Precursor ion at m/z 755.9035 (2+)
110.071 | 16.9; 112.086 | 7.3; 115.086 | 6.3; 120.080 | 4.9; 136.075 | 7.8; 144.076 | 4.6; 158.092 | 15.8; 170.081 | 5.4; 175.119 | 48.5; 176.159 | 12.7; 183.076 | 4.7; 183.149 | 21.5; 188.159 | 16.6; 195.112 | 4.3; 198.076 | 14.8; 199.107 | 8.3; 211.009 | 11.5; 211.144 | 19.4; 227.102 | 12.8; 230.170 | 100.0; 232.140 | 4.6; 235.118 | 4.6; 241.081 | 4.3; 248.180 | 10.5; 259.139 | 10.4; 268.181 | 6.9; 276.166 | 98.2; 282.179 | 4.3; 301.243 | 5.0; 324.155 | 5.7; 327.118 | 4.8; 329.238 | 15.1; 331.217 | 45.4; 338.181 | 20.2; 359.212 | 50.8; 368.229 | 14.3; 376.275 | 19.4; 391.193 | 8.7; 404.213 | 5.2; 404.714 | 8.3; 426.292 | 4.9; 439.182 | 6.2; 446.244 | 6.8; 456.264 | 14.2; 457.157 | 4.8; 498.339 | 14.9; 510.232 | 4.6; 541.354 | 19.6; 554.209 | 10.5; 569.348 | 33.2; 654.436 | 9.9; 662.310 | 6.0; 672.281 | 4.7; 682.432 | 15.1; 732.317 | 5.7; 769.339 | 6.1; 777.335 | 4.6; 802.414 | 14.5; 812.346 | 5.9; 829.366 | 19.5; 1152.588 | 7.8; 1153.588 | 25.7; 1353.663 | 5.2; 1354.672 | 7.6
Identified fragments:
| m/z | ion |
|---|---|
| 175.119 | y1 +R |
| 276.166 | y2 +T |
| 391.193 | y3 +D |
| 732.317 | y6 +PED |
| 829.366 | y7 +P |
| 1152.588 | y10 +PLL |
| 359.212 | b1 +(tmt)-E |
| 456.264 | b2 +P |
| 569.348 | b3 +L |
| 682.432 | b4 +L |
| 158.092 | y1-NH3 |
| 259.139 | y2-NH3 |
| 812.346 | y7-NH3 |
| 331.217 | a1 |
| 541.354 | a3 |
| 654.436 | a4 |
| 183.149 | internal PL-CO |
| 195.112 | internal PP |
| 199.107 | internal PE-CO |
| 211.144 | internal PL |
| 227.102 | internal PE |
| 324.155 | internal PPE |
| 439.182 | internal PPED |
| 457.157 | internal PEDD |
| 554.209 | internal PPEDD |
| 112.086 | R-NH3 immonium |
| 230.170 | tag ion |
ID: (tmt)-EPLLPPEDDTR
Probability: 99%
Theoretical neutral mass: 1509.7878 Da
Share of listed intensity explained: 64%
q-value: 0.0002
Protein match: Cadherin-1 (CDH1, P12830)
Protein positions: 739-749
Organism: Homo sapiens

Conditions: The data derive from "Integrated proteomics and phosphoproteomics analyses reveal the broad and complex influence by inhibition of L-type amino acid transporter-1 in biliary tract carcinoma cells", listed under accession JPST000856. The sample was prepared from Homo sapiens. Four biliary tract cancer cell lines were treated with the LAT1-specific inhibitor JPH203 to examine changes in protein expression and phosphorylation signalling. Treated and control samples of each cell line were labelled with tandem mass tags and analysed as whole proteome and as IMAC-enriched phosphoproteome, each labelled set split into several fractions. Cells treated with JPH203 for 1 day; proteins digested, TMT-labelled, phosphopeptides enriched by immobilized metal affinity chromatography (IMAC) or whole proteome analysed; fractionated; LC-MS/MS on Q Exactive with MS2-based TMT quantitation. Sample conditions: strain: KKU-213; material: biliary tract cancer cells; extract: whole proteome. Digest: trypsin. MS instrument: Q Exactive.